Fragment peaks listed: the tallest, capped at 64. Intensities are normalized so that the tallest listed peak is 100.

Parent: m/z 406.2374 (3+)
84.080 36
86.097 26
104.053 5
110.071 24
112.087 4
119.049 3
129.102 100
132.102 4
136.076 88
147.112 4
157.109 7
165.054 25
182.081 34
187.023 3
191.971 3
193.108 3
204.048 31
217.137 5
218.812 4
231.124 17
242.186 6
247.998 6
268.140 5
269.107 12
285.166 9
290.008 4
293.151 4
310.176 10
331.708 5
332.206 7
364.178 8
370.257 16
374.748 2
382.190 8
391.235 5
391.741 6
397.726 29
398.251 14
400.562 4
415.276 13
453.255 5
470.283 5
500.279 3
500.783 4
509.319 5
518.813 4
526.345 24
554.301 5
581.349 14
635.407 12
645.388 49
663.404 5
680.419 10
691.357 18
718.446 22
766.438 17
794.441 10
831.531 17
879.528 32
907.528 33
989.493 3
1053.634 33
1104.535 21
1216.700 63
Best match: RQIKHMIKY - high
Modifications: none; Calculated monoisotopic mass: 1215.6910 Da; Precursor error: -0.5 ppm; Share of listed intensity explained: 59%; Cleavages seen: 7 of 8; Protein's organism: Homo sapiens; Observed mass: 1215.690 Da
Peaks accounted for:
- imm Y, 136.076
- precursor, 1216.700
- b5-H2O, 645.388
- imm K-NH3, 84.080
- y1, 182.081
- b7, 907.528
- a7, 879.528
- b6(2+), 397.726
- imm L/I, 86.097
- imm H, 110.071
- b4, 526.345
- y5, 691.357
- a3, 370.257
- b3, 398.251
- int. HM, 269.107
- a5, 635.407
- y2, 310.176
- b6, 794.441
- b2, 285.166
- int. HMI, 382.190
- b5(2+), 332.206
- int. IK, 242.186
- y4, 554.301
- b5, 663.404
- imm M, 104.053
- b4-NH3, 509.319
- b2-NH3, 268.140
- precursor-NH3(3+), 400.562
- y2-NH3, 293.151
- imm R-NH3, 112.087

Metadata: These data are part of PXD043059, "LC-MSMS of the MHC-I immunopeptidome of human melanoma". Origin (species): Homo sapiens. Recorded for this sample: extract: MHC class I immunoprecipitated peptides. Note that the peptides were measured with no protease digestion. The instrument in this experiment was orbitrap.